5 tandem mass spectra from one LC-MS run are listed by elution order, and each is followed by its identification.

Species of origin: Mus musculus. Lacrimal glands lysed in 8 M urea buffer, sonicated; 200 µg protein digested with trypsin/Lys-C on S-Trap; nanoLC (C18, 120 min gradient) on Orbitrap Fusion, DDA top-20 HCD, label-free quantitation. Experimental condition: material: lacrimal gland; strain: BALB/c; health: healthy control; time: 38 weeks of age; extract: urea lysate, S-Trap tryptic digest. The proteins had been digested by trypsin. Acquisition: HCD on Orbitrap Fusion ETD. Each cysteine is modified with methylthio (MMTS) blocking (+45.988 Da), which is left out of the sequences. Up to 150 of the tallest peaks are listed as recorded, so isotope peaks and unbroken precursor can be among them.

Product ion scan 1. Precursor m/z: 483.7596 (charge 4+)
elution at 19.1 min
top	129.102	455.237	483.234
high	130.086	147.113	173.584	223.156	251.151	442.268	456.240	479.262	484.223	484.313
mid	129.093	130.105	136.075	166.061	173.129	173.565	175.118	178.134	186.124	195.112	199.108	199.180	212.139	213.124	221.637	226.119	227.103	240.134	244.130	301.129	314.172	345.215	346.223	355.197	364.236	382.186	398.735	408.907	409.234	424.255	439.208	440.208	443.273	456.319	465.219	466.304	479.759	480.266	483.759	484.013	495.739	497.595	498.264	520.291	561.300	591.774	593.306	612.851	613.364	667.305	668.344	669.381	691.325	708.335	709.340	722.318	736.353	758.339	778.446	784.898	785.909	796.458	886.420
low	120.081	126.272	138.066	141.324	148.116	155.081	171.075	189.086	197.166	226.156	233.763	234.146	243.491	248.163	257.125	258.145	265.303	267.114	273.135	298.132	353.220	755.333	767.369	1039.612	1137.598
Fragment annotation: y1 = 147.113, y2 = 248.163, y3 = 345.215, y4 = 442.268, y4++ = 221.637, y7 = 796.458, y7++ = 398.735, y9++ = 520.291, y11++ = 612.851, y11+++ = 408.907, y14++ = 784.898, y15+++ = 561.300, b2 = 251.151, b3 = 364.236, b4 = 479.262, b4++ = 240.134, b5 = 593.306, b6 = 708.335, b13+++ = 497.595, y1-H2O = 129.102, y1-NH3 = 130.086, y4-H2O = 424.255, y4-NH3++ = 213.124, y7-H2O = 778.446, b3-H2O = 346.223, b9-H2O++ = 495.739, a2 = 223.156, parent++++ = 483.759, internal-KPE = 355.197, y1-H2O isotope = 130.105, y1 isotope = 148.116, y4 isotope = 443.273, b4 isotope = 480.266, parent++++ isotope = 484.013, b6 isotope = 709.340
Interpretation: HLLDNDGKDKPEKPPTK [confident]
Elemental formula: C84H138N24O28 | Theoretical neutral mass: 1931.0112 Da | Share of listed intensity explained: 43% | Neutral mass: 1931.009 Da

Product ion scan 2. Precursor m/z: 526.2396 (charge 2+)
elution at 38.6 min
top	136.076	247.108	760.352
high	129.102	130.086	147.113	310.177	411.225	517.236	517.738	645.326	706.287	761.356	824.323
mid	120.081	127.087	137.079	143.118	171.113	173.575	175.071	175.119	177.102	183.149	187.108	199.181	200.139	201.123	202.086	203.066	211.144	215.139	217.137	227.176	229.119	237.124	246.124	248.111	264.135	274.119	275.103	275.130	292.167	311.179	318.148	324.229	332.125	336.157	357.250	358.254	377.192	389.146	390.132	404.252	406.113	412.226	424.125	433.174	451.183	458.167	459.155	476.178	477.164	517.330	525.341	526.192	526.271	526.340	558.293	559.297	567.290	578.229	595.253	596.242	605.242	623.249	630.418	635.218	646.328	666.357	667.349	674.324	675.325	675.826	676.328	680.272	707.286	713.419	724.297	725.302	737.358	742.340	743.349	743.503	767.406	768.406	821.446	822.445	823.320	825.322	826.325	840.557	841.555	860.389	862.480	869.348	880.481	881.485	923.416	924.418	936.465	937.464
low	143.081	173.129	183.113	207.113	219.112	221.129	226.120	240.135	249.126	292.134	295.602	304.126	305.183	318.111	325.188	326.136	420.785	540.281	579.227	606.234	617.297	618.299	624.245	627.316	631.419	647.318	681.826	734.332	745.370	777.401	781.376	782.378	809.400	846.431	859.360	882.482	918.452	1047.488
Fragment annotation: y1 = 147.113, y2 = 310.177, y3 = 411.225, y4 = 558.293, y5 = 645.326, y6 = 760.352, y7 = 923.416, y1-H2O = 129.102, y1-NH3 = 130.086, y2-H2O = 292.167, y4-H2O = 540.281, y5-H2O = 627.316, y6-H2O = 742.340, b2-H2O = 274.119, b2-NH3 = 275.103, b3-H2O = 389.146, b3-NH3 = 390.132, b4-H2O = 476.178, b4-NH3 = 477.164, b5-H2O = 623.249, b6-H2O = 724.297, a2 = 264.135, parent-H2O++ = 517.236, internal-DS-CO = 175.071, internal-DS = 203.066, internal-FT-CO = 221.129, internal-FT = 249.126, internal-SFT-H2O = 318.148, internal-SFT = 336.157, internal-DSFT = 451.183, F immonium = 120.081, Y immonium = 136.076, Y immonium isotope = 137.079, y2 isotope = 311.179, y3 isotope = 412.226, parent-H2O++ isotope = 517.738, y4 isotope = 559.297, y5 isotope = 646.328, b6-H2O isotope = 725.302, y6-H2O isotope = 743.349, y6 isotope = 761.356, y7 isotope = 924.418
Interpretation: QYDSFTYK [confident]
Elemental formula: C49H66N10O16 | Theoretical neutral mass: 1050.4658 Da | Share of listed intensity explained: 46% | Neutral mass: 1050.465 Da
Apparently also in the isolation window: AVLTVTQYR [z=2] - b2 = 171.113, y1 = 175.119, y4 = 567.290, y5 = 666.357, b7 = 713.419, y6 = 767.406

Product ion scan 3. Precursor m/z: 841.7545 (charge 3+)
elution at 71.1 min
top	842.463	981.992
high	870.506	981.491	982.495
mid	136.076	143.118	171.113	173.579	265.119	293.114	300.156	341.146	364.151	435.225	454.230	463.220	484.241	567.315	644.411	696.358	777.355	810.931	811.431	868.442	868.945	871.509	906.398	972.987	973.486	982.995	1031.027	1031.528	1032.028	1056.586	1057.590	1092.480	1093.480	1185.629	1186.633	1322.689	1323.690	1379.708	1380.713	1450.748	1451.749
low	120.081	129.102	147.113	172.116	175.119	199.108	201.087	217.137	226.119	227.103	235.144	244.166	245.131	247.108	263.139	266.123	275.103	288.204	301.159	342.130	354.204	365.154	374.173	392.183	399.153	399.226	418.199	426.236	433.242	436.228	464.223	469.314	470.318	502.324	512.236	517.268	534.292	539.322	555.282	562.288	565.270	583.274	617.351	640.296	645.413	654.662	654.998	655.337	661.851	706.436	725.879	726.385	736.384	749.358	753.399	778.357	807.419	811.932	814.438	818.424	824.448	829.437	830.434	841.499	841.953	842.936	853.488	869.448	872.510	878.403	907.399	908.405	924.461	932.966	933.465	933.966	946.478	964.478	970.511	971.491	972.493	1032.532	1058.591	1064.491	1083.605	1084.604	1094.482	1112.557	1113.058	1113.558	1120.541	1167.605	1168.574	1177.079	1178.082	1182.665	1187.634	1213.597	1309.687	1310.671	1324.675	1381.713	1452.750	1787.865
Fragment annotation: y1 = 175.119, y2 = 288.204, y6 = 644.411, y8 = 870.506, y9 = 1056.586, y10 = 1185.629, y11 = 1322.689, y11++ = 661.851, y12 = 1379.708, y13 = 1450.748, y13++ = 725.879, y15++ = 810.931, y16++ = 868.442, y17++ = 932.966, y18++ = 981.491, y19++ = 1031.027, y20++ = 1112.557, y21++ = 1177.079, b2 = 171.113, b3 = 300.156, b4 = 463.220, b5 = 562.288, y8-NH3 = 853.488, y18-H2O++ = 972.493, y18-NH3++ = 972.987, y21-NH3++ = 1168.574, a2 = 143.118, a4 = 435.225, a5 = 534.292, internal-PE-CO = 199.108, internal-AE = 201.087, internal-PE = 227.103, internal-YV-CO = 235.144, internal-YV = 263.139, internal-EY-CO = 265.119, internal-AGH = 266.123, internal-EY-H2O = 275.103, internal-EY = 293.114, internal-PED = 342.130, internal-AEY = 364.151, internal-EYV-H2O = 374.173, internal-EYV = 392.183, internal-PEDG = 399.153, internal-PEGSL = 484.241, internal-PEDGL = 512.236, internal-PEDGLA = 583.274, Y immonium = 136.076, b2 isotope = 172.116, b3 isotope = 301.159, internal-AEY isotope = 365.154, a4 isotope = 436.228, b4 isotope = 464.223, y6 isotope = 645.413, y13++ isotope = 726.385, y15++ isotope = 811.431, y15++ 2nd isotope = 811.932, y16++ isotope = 868.945, y16++ 2nd isotope = 869.448, y8 isotope = 871.509, y8 2nd isotope = 872.510, y17++ isotope = 933.465, y17++ 2nd isotope = 933.966, y18-NH3++ isotope = 973.486, y18++ isotope = 981.992, y18++ 2nd isotope = 982.495, y18++ 3rd isotope = 982.995, y19++ isotope = 1031.528, y19++ 2nd isotope = 1032.028, y19++ 3rd isotope = 1032.532, y9 isotope = 1057.590, y9 2nd isotope = 1058.591, y20++ isotope = 1113.058, y20++ 2nd isotope = 1113.558, y10 isotope = 1186.633, y10 2nd isotope = 1187.634, y11 isotope = 1323.690, y12 isotope = 1380.713, y12 2nd isotope = 1381.713, y13 isotope = 1451.749, y13 2nd isotope = 1452.750
Interpretation: VAEYVPEDGLAGHEWPEGSLVLR [confident]
Elemental formula: C114H171N29O36 | Theoretical neutral mass: 2522.2442 Da | Share of listed intensity explained: 69% | Neutral mass: 2522.242 Da

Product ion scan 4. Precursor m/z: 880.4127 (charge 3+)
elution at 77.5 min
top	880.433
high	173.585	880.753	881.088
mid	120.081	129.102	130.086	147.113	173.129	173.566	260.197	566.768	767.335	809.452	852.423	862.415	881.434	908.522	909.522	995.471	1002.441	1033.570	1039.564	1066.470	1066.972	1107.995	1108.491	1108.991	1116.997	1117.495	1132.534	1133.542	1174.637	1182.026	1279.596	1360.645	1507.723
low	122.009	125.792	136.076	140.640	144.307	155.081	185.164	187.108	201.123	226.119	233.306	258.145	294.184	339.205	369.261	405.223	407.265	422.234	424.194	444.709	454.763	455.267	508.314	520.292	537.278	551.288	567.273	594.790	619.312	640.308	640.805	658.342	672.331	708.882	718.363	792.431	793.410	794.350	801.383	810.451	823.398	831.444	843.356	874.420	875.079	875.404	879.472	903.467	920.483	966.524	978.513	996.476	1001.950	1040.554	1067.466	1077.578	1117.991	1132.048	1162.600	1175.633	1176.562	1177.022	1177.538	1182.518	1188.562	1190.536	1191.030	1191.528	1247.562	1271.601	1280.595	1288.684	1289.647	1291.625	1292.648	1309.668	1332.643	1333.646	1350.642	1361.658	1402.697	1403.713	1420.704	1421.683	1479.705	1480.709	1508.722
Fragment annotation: y1 = 147.113, y2 = 260.197, y3 = 407.265, y4 = 508.314, y8 = 995.471, y9 = 1132.534, y9++ = 566.768, y10 = 1279.596, y10++ = 640.308, y11 = 1350.642, b3 = 369.261, b7 = 809.452, b7++ = 405.223, b8 = 908.522, b8++ = 454.763, b9 = 1039.564, b9++ = 520.292, b10 = 1188.562, b10++ = 594.790, b12 = 1360.645, b13 = 1507.723, b17++ = 1001.950, b18++ = 1066.470, b19++ = 1116.997, b20++ = 1190.536, y1-H2O = 129.102, y1-NH3 = 130.086, y11-H2O = 1332.643, b6-NH3++ = 339.205, b7-NH3 = 792.431, b11-H2O = 1271.601, b19-H2O++ = 1107.995, b19-NH3++ = 1108.491, b20-NH3++ = 1182.026, a2 = 185.164, parent-H2O+++ = 874.420, F immonium = 120.081, b8++ isotope = 455.267, y9++ isotope = 567.273, y10++ isotope = 640.805, b7 isotope = 810.451, b8 isotope = 909.522, y8 isotope = 996.476, b18++ isotope = 1066.972, b18++ 2nd isotope = 1067.466, b19-NH3++ isotope = 1108.991, b19++ isotope = 1117.495, b19++ 2nd isotope = 1117.991, y9 isotope = 1133.542, b20-NH3++ isotope = 1182.518, b20++ isotope = 1191.030, b20++ 2nd isotope = 1191.528, y10 isotope = 1280.595, y11-H2O isotope = 1333.646, b12 isotope = 1361.658, b13 isotope = 1508.722
Interpretation: LVRPEVDVMCTAFHDNEETFLK [confident]
Elemental formula: C115H179N29O36S3 | Theoretical neutral mass: 2638.2230 Da | Share of listed intensity explained: 43% | Neutral mass: 2638.216 Da

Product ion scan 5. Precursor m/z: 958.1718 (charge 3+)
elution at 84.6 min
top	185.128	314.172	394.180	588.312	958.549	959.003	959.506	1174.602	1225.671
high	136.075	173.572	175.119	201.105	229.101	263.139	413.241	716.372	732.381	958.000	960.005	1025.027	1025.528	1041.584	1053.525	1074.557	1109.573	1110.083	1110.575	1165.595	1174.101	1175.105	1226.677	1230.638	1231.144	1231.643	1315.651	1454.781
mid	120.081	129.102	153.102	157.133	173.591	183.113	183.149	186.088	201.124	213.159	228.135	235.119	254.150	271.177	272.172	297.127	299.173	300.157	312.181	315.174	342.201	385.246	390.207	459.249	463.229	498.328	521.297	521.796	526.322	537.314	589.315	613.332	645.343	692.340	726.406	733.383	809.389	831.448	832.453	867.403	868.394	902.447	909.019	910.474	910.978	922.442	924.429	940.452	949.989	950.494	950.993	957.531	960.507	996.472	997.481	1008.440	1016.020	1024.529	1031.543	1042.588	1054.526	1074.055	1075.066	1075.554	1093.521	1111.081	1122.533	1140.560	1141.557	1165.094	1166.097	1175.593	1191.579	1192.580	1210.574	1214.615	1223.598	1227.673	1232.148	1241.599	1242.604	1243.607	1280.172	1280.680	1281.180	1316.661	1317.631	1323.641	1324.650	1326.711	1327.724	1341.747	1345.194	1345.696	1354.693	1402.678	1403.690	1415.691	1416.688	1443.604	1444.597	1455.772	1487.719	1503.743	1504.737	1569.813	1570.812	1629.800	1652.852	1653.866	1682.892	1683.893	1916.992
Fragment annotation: y1 = 175.119, y2 = 312.181, y3 = 459.249, y5 = 645.343, y6 = 732.381, y7 = 831.448, y9 = 1041.584, y9++ = 521.297, y11 = 1225.671, y11++ = 613.332, y12 = 1326.711, y13 = 1454.781, y14 = 1569.813, y15 = 1682.892, y16++ = 910.474, y17 = 1916.992, y18++ = 1024.529, y19++ = 1074.055, y20++ = 1109.573, y21++ = 1174.101, y22++ = 1230.638, y23++ = 1280.172, b2 = 185.128, b3 = 314.172, b4 = 413.241, b5 = 526.322, b7 = 726.406, y17-H2O++ = 949.989, y18-NH3++ = 1016.020, y21-H2O++ = 1165.094, y21-NH3++ = 1165.595, a2 = 157.133, a4 = 385.246, a5 = 498.328, internal-MP-CO = 201.105, internal-VL = 213.159, internal-MP = 229.101, internal-PH = 235.119, internal-AEV = 300.157, internal-EVL = 342.201, internal-PHLD = 463.229, internal-PHLDQT = 692.340, F immonium = 120.081, b3 isotope = 315.174, y9++ isotope = 521.796, y6 isotope = 733.383, y7 isotope = 832.453, y16++ isotope = 910.978, y17-H2O++ isotope = 950.494, y17-H2O++ 2nd isotope = 950.993, y18++ isotope = 1025.027, y18++ 2nd isotope = 1025.528, y9 isotope = 1042.588, y19++ isotope = 1074.557, y19++ 2nd isotope = 1075.066, y20++ isotope = 1110.083, y20++ 2nd isotope = 1110.575, y20++ 3rd isotope = 1111.081, y21-NH3++ isotope = 1166.097, y21++ isotope = 1174.602, y21++ 2nd isotope = 1175.105, y11 isotope = 1226.677, y11 2nd isotope = 1227.673, y22++ isotope = 1231.144, y22++ 2nd isotope = 1231.643, y22++ 3rd isotope = 1232.148, y23++ isotope = 1280.680, y23++ 2nd isotope = 1281.180, y12 isotope = 1327.724, y13 isotope = 1455.772, y14 isotope = 1570.812, y15 isotope = 1683.893
Interpretation: LAEVLEAVMPHLDQTPSPLVSSVFHR [confident]
Elemental formula: C129H206N34O38S | Theoretical neutral mass: 2871.4953 Da | Share of listed intensity explained: 53% | Neutral mass: 2871.494 Da